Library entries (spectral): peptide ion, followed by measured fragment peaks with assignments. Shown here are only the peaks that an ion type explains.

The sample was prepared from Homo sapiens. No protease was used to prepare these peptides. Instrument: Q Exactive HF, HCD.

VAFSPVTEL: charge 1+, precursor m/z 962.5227
- 558.314=999 y5
- 231.098=494 int(TE)
- 197.129=454 int(PV)
- 169.134=383 int(PV-CO)
- 427.219=373 int(PVTE)
- 298.177=353 int(PVT)
- 362.192=342 y3
- 120.081=291 Imm-F
- 72.082=249 Imm-V
- 280.166=246 int(PVT-H2O)
- 284.161=246 int(SPV)
- 405.214=230 b4
- 171.113=225 b2
- 318.182=212 b3
- 70.066=211 Imm-P
- 502.267=206 b5
- 235.108=204 int(FS)
- 540.304=160 y5-H2O
- 385.209=156 int(SPVT)
- 484.256=121 b5-H2O
- 306.145=113 int(AFS)
- 387.203=96 b4-H2O
- 344.182=96 y3-H2O
- 645.345=86 y6
- 86.097=85 Imm-L/I
- 601.338=85 b6
- 185.092=80 int(SP)
- 431.229=74 int(FSPV)
- 207.113=71 int(FS-CO)
Estimated probability: 0.99

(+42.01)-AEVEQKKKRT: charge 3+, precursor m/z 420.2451
- 114.055=999 b1
- 573.337=943 y9^2
- 508.815=921 y8^2
- 102.056=828 y1-H2O
- 564.331=662 y9-H2O^2
- 450.276=472 y7-H2O^2
- 459.281=459 y7^2
- 201.124=281 int(EV-CO)
- 532.358=248 y4
- 243.098=192 b2
- 385.754=185 y6-H2O^2
- 404.262=183 y3
- 394.760=176 y6^2
- 660.453=141 y5
- 101.072=114 Imm-Q
- 229.119=113 int(EV)
- 276.167=109 y2
- 788.513=95 y6
- 211.108=72 int(EV-H2O)
- 917.553=72 y7
- 500.305=63 y8-NH3^2
- 258.109=59 int(EQ)
Estimated probability: 0.99

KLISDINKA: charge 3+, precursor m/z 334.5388
- 86.097=999 Imm-L/I
- 84.081=312 Imm-K-NH3
- 332.193=312 y3
- 557.330=210 b5
- 88.040=168 Imm-D
- 218.150=145 y2
- 355.271=140 b3
- 243.146=121 int(NK)
- 201.124=110 y2-NH3
- 315.167=109 y3-NH3
- 228.135=92 int(IN)
- 242.187=85 b2
- 424.292=79 b4-H2O
- 337.261=79 b3-H2O
- 445.277=76 y4
- 539.319=49 b5-H2O
Estimated probability: 0.99

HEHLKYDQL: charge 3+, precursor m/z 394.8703
- 86.097=999 Imm-L/I
- 132.102=300 y1
- 110.072=280 Imm-H
- 136.076=259 Imm-Y
- 84.045=230 Imm-E-H2O
- 84.081=186 Imm-K-NH3
- 386.157=114 b3-H2O
- 404.709=110 b6^2
- 517.252=99 b4
- 267.109=98 b2
- 462.224=96 b7^2
- 243.134=78 y2-NH3
- 404.168=70 b3
- 242.187=63 int(LK)
- 102.056=60 Imm-E
- 101.071=53 Imm-Q
- 202.588=52 b3^2
- 323.177=51 b5^2
Estimated probability: 0.99